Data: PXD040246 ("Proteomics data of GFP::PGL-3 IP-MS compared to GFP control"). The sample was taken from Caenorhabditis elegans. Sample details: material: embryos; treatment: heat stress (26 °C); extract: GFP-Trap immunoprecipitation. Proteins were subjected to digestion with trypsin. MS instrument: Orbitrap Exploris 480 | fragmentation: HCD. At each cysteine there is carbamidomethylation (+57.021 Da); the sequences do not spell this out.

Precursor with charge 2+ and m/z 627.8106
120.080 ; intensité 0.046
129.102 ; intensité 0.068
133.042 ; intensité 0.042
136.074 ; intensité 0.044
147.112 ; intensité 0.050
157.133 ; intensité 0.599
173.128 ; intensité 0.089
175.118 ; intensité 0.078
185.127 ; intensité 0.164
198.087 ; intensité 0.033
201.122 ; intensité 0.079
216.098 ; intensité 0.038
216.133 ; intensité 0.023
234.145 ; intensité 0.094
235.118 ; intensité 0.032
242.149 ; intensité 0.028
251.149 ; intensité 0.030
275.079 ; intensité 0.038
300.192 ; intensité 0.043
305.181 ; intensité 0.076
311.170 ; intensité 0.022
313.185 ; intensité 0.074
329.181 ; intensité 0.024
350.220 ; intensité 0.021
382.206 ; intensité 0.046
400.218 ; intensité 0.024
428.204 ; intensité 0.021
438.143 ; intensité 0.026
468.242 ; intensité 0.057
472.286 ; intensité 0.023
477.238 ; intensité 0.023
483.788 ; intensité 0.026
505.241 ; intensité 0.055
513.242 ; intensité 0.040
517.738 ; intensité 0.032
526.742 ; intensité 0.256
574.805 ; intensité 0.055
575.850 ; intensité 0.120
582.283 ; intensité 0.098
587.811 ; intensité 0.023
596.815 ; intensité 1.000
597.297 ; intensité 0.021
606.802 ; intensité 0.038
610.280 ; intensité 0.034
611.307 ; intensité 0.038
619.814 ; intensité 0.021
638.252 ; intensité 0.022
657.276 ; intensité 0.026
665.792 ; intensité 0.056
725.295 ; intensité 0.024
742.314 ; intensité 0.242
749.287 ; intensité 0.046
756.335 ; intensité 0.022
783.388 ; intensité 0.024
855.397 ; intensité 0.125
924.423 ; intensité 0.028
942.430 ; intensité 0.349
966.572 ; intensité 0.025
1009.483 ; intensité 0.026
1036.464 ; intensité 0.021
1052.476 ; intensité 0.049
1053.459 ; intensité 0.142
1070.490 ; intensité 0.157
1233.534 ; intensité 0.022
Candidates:
#1 AIQSLCNYASK, very high, 99%
Modifications: only the fixed ones; Formula: C53H87N15O18S; Precursor error: -0.6 ppm; Intensity explained: 61%; Cleavages seen: 9 of 10; Protein match: WDHD1/CFT4 second beta-propeller domain-containing protein (ctf-4, Q19520); Residues: 842-852; Organism: Caenorhabditis elegans; Order taken from the database: A1-I2
Peak annotations: {"y1-18": 129.102, "Imm-C(cam)": 133.042, "Imm-Y": 136.074, "y1": 147.112, "a2": 157.133, "int SL-28": 173.128, "b2": 185.127, "int QS-18": 198.087, "int SL": 201.122, "int QS": 216.098, "y2-18": 216.133, "y2": 234.145, "int IQ": 242.149, "int CN": 275.079, "y3": 305.181, "int IQS-18": 311.170, "b3": 313.185, "int IQS": 329.181, "b4-18": 382.206, "b4": 400.218, "y7^2": 428.204, "int CNY": 438.143, "y4": 468.242, "y9-18^2": 526.742, "y5": 582.283, "y6-17": 725.295, "y6": 742.314, "y7": 855.397, "y8-18": 924.423, "y8": 942.430, "y9-18": 1052.476, "y9-17": 1053.459, "y9": 1070.490}